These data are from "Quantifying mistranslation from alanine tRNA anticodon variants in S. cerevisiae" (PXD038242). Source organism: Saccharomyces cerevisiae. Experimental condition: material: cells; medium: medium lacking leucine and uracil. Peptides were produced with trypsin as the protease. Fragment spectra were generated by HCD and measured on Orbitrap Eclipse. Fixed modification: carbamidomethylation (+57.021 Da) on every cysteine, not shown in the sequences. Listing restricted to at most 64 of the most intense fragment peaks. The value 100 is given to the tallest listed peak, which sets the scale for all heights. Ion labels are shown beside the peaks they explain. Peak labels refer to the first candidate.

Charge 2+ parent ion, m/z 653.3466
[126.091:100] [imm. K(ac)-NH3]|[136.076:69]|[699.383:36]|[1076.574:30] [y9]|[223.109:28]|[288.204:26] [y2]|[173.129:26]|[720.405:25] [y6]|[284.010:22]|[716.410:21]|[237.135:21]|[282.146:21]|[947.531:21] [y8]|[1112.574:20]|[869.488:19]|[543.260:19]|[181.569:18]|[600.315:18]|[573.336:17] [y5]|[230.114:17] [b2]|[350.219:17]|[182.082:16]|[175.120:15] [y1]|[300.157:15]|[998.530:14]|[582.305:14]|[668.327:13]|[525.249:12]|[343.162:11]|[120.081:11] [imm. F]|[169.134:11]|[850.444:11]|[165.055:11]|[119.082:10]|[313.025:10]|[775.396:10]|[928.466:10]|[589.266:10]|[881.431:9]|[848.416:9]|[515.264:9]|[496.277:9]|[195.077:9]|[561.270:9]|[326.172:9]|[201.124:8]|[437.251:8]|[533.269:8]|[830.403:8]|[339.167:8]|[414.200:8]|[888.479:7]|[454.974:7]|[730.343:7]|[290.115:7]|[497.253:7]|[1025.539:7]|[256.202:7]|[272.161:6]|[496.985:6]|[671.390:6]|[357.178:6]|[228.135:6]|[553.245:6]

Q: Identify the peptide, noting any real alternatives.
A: TQEGK[+42.0106]FGIDLR
Certainty: 99%